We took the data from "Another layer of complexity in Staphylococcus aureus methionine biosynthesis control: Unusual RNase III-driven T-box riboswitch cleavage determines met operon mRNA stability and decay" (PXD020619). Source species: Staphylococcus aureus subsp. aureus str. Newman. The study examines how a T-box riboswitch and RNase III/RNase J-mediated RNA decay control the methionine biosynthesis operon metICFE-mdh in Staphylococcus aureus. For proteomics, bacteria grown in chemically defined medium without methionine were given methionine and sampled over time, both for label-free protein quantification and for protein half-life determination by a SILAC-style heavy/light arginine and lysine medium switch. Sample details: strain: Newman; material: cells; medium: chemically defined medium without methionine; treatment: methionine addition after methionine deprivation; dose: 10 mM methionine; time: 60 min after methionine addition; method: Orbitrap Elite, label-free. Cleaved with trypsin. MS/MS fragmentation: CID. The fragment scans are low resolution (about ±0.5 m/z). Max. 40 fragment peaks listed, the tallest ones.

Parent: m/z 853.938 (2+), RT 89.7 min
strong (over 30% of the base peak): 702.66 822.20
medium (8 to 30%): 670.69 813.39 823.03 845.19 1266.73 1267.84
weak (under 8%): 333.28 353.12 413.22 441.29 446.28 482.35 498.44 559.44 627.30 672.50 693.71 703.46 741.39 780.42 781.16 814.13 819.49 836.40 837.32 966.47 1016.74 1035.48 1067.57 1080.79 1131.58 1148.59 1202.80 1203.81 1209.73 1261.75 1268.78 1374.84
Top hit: FGVHGENFM(+15.99)ILLASR [confident]
Elemental formula: C77H119N21O21S; Calculated mass: 1705.8610 Da; Matched intensity: 46%; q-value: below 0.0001; Source protein: Small ribosomal subunit protein uS4 (rpsD, A6QHQ3); Neutral mass: 1705.861 Da
Peak identities: y12 2+ 702.66, y11 1266.73, parent-H2O 2+ 845.19, y11 isotope 1267.84, y9 1080.79, b4 441.29, b6 627.30, y7 819.49, y10 1209.73, y8 966.47, y4 446.28, b12 1374.84, y5 559.44, y3 333.28, a4 413.22, b7 741.39, b10 1148.59, b5 498.44, y6 672.50, y14 2+ 780.42, b10-NH3 1131.58, b9 1035.48, b11 1261.75